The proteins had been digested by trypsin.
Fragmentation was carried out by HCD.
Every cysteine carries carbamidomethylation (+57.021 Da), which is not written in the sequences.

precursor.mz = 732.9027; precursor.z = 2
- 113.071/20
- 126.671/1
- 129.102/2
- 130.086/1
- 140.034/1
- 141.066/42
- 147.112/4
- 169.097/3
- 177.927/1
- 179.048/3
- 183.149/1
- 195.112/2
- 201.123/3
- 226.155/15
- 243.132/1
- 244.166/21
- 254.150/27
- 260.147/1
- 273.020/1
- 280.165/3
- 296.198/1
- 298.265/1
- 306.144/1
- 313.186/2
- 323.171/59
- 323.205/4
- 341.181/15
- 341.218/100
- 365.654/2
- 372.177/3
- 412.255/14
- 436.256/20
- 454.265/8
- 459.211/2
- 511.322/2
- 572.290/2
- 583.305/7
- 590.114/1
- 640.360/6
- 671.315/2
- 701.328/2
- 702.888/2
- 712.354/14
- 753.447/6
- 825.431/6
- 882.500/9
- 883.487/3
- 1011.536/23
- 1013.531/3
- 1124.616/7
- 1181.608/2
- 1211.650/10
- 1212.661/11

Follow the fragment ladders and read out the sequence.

Taking the precursor at m/z 732.9027 with its charge of 2+, we get a neutral mass of 1463.791 Da.

y ladder (C-terminus first), start = water + proton (19.018):
y1 147.112: +128.094 = K
y2 244.166: +97.054 = P
y3 341.218: +97.052 = P
y4 412.255: +71.037 = A
y5 511.322: +99.067 = V
y6 640.360: +129.038 = E
y7 753.447: +113.087 = L/I
y8 882.500: +129.053 = E
y9 1011.536: +129.036 = E
y10 1124.616: +113.080 = L/I
y11 1211.650: +87.034 = S
Delta (MH+ - last y): 253.15 = a gap, perhaps P + R

b ions: N-terminus first, starting mass one proton (1.007):
b1 141.066: +140.059 = P with the terminal +43.01
b2 254.150: +113.084 = L/I
b3 341.181: +87.031 = S
b4 454.265: +113.084 = L/I
b5 583.305: +129.040 = E
b6 712.354: +129.049 = E
b7 825.431: +113.077 = L/I

The matched peptide is (carb)-PLSIEEIEVAPPK, calculated mass 1463.787 Da. The steps do not tell L from I, so the letters chosen there are not shown by the ladders.

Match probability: 0.99
Labelled peaks: 113.071 -> a1+, 129.102 -> y1-H2O+, 130.086 -> y1-NH3+, 141.066 -> b1+, 147.112 -> y1+, 169.097 -> int(AP), 195.112 -> int(PP), 201.123 -> int(LS), 226.155 -> a2+, 243.132 -> int(IE), 244.166 -> y2+, 254.150 -> b2+, 313.186 -> a3+, 323.171 -> b3-H2O+, 323.205 -> y3-H2O+, 341.181 -> b3+, 341.218 -> y3+, 372.177 -> int(IEE), 412.255 -> y4+, 436.256 -> b4-H2O+, 454.265 -> b4+, 459.211 -> int(SIEE), 511.322 -> y5+, 583.305 -> b5+, 640.360 -> y6+, 712.354 -> b6+, 753.447 -> y7+, 825.431 -> b7+, 882.500 -> y8+, 1011.536 -> y9+, 1124.616 -> y10+, 1211.650 -> y11+, 1212.661 -> y11+ isotope